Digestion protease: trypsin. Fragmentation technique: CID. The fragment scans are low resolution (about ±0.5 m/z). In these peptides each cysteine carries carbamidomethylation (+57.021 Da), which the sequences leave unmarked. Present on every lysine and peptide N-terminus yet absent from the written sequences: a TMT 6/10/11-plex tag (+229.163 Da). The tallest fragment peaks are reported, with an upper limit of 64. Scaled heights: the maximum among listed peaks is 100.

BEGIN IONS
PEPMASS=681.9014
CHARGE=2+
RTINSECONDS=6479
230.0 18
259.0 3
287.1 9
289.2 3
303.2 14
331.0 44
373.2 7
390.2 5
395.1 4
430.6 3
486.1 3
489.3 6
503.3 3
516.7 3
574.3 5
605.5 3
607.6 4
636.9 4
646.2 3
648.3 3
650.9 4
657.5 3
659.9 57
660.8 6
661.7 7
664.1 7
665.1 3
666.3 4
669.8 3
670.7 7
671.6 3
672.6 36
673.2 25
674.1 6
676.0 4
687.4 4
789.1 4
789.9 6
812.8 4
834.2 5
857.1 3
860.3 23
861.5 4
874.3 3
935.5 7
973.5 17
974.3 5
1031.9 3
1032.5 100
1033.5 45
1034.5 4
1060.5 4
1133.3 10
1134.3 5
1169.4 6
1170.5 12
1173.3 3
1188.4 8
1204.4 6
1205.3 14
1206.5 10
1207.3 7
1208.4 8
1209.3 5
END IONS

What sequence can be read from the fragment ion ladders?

Neutral precursor mass: 1361.788 Da, from m/z 681.9014 at charge 2+.

Take water plus a proton (19.018) as the start and read the y series from the C-terminus:
y(n) 390.2: +371.2 = a stretch that the mass alone does not identify
y(n) 503.3: +113.1 = L/I
y(n) 574.3: +71.0 = A
y(n) 687.4: +113.1 = L/I
y(n) 935.5: +248.1 = a gap (could be F + T, or M(+15.99) + T, in either order)
y(n) 1032.5: +97.0 = P
What remains between the final y ion and the whole peptide (MH+)? 330.3 = T with the terminal +229.16

b ions, from the N-terminus, starting at a proton (1.007):
b1 331.0: +330.0 = T with the terminal +229.16
b(n) 860.3: +529.3 = a stretch that the mass alone does not identify
b(n) 973.5: +113.2 = L/I
b(n) 1060.5: +87.0 = S
b(n) 1188.4: +127.9 = Q
From the final b ion to the full peptide (MH+, water subtracted): 156.4 = R

Result: TP<248.1>LALSQR, incomplete where a mass is shown. L stands for leucine or isoleucine, which have the same mass.

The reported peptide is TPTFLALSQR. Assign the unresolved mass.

- TF: calculated 248.116, observed 248.1
Calculated mass 1361.787 Da; observed 1361.788 Da.

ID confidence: 0.99
Ion assignments: [(303.2, "y2 or a1"), (331.0, "b1"), (373.2, "y3-17"), (390.2, "y3"), (486.1, "y4-17"), (503.3, "y4"), (574.3, "y5"), (648.3, "a4"), (672.6, "p-18(2+)"), (687.4, "y6"), (860.3, "b6"), (861.5, "b6 13C"), (935.5, "y8"), (973.5, "b7"), (974.3, "b7 13C"), (1032.5, "y9"), (1033.5, "y9 13C"), (1060.5, "b8"), (1170.5, "b9-18"), (1188.4, "b9")]